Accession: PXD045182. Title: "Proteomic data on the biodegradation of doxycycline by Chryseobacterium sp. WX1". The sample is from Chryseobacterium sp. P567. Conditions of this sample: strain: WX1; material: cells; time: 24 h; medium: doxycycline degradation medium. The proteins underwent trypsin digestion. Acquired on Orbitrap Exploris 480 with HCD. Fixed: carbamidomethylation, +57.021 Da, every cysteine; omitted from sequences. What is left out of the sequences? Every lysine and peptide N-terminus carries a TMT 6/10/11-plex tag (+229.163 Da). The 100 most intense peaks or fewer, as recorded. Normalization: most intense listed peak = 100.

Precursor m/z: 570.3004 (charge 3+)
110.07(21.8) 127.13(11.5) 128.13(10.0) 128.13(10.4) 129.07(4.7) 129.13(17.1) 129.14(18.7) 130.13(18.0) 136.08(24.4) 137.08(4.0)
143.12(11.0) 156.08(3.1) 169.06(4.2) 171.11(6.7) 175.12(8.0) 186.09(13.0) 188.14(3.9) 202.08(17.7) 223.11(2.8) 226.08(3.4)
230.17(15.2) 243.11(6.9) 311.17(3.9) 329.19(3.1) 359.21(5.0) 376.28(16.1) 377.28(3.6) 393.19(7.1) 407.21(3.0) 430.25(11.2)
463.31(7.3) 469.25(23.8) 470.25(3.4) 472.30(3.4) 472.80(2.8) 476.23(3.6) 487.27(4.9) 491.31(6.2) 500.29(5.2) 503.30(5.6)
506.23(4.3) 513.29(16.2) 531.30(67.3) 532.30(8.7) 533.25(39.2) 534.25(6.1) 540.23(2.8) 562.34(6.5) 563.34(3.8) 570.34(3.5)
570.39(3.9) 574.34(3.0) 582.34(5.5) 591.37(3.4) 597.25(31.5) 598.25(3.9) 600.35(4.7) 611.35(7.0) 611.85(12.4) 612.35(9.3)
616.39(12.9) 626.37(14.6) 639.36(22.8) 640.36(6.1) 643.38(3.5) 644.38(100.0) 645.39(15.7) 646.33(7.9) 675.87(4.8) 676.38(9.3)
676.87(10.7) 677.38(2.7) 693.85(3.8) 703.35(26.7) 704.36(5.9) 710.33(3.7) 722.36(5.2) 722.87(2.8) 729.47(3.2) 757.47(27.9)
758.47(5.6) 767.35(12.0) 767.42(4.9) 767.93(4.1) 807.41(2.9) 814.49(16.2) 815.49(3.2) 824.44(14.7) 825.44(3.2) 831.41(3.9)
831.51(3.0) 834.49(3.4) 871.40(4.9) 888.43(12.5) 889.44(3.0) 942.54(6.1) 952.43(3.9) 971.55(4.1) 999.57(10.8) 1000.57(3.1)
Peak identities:
  175.12 y(1) +R
  393.19 y(3) +AM[Oxidation]
  540.23 y(4) +M[Oxidation]
  597.25 y(5) +G
  710.33 y(6) +I
  767.35 y(7) +G
  952.43 y(9) +GQ
  359.21 b(1) +E
  430.25 b(2) +A
  531.30 b(3) +T
  644.38 b(4) +I
  757.47 b(5) +L
  814.49 b(6) +G
  942.54 b(7) +Q
  999.57 b(8) +G
  329.19 y(3)-CH4SO
  476.23 y(4)-CH4SO
  533.25 y(5)-CH4SO
  646.33 y(6)-CH4SO
  703.35 y(7)-CH4SO
  831.41 y(8)-CH4SO
  888.43 y(9)-CH4SO
  513.29 b(3)-H2O
  626.37 b(4)-H2O
  503.30 a(3)
  616.39 a(4)
  729.47 a(5)
  143.12 LG-CO internal
  171.11 LG internal
  186.09 GQ internal
  243.11 GQG internal
  230.17 cleaved tag
  127.13 tag reporter
  128.13 tag reporter
  128.13 tag reporter
  129.13 tag reporter
  129.14 tag reporter
  130.13 tag reporter
  532.30 b(3)+i
  534.25 y(5)-CH4SO+i
  598.25 y(5)+i
  645.39 b(4)+i
  704.36 y(7)-CH4SO+i
  758.47 b(5)+i
  815.49 b(6)+i
  889.44 y(9)-CH4SO+i
  1000.57 b(8)+i
Hits:
* EATILGQGIGM[Oxidation]AM[Oxidation]R (confidence 99%)
Mods: oxidation on M11 and oxidation on M13; Intensity explained: 65%; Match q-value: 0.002; Stretches of unproven order: A12-M13